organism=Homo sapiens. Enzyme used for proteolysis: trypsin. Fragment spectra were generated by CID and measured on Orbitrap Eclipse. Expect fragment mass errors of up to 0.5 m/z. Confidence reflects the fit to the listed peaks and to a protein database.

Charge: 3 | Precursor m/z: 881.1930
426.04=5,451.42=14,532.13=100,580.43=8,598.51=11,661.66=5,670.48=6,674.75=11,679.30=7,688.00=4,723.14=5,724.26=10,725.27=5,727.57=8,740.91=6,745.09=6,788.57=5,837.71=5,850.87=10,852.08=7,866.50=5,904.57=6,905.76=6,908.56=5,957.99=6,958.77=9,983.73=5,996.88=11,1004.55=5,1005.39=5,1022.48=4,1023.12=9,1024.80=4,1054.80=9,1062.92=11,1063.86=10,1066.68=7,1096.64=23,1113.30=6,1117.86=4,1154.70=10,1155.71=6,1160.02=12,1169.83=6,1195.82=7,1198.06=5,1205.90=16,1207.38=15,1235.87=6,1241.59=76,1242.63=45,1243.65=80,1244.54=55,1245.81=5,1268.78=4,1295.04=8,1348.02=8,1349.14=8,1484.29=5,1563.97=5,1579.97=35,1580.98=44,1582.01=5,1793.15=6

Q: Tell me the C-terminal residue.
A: Residue: lysine (K).

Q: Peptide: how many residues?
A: A total of 14 residues.

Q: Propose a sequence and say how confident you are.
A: YEEIVK(tmtpro)EVSTYIK(tmtpro)K(tmtpro)
Match confidence: 0.99
Other possibilities: none

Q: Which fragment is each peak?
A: y1 451.42, b7^2 598.51, y9^3 670.48, y6^2 674.75, y7^2 724.26, y8^2 788.57, y3 996.88, b6 1066.68, y4 1160.02, b7 1195.82, b8 1295.04, y6 1348.02, y6+i 1349.14